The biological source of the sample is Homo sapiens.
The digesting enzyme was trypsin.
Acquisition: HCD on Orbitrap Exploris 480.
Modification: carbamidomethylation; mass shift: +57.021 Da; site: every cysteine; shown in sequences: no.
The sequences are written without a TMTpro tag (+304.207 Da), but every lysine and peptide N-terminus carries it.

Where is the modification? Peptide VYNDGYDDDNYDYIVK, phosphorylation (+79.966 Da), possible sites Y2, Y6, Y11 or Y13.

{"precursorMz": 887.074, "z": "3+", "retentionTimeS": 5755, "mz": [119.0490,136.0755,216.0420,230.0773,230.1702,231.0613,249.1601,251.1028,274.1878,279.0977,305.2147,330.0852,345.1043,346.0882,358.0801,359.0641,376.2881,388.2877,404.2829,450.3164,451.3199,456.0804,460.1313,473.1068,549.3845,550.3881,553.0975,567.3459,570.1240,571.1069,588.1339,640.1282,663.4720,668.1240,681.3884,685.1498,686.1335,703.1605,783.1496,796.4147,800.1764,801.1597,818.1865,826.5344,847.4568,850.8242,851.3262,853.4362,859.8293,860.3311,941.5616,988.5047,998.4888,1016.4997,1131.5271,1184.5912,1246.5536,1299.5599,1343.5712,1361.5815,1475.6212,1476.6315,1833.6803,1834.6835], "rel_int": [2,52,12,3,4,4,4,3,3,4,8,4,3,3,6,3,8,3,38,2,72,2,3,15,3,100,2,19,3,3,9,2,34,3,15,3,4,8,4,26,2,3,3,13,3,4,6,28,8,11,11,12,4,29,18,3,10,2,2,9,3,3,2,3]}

Localization to Y11 is in line with y4 at 826.5344, y5 at 941.5616 and b12 at 1833.6803; localization to Y13 is not. Take b6 at 1016.4997, b7 at 1131.5271 and b8 at 1246.5536: this evidence fits Y11 and not Y6. Checked against b4 at 796.4147, b5 at 853.4362 and b6 at 1016.4997: Y11 fits, no fit for Y2. Modification site Y11, peptide VYNDGYDDDNY(ph)DYIVK.

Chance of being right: 99%
Labelled peaks: 550.3881: y2; 451.3199: y1; 136.0755: imm(Y); 404.2829: b1; 663.4720: y3; 1016.4997: b6; 853.4362: b5; 796.4147: b4; 567.3459: b2; 1131.5271: b7; 681.3884: b3; 473.1068: int DNY(ph); 826.5344: y4; 988.5047: a6; 216.0420: imm(Y(ph)); 941.5616: y5; 1246.5536: b8; 588.1339: int DDNY(ph); 1361.5815: b9; 376.2881: a1; 305.2147: cleaved tag; 358.0801: int NY(ph); 279.0977: int YD; 330.0852: int NY(ph)-CO; 231.0613: int DD; 998.4888: b6-H2O; 460.1313: int DDDN; 1476.6315: b10 M+1; 1475.6212: b10; 230.0773: int ND; 345.1043: int DDN; 251.1028: int YD-CO; 1834.6835: b12 M+1; 359.0641: int Y(ph)D; 346.0882: int DDD; 1184.5912: y6; 1343.5712: b9-H2O; 1833.6803: b12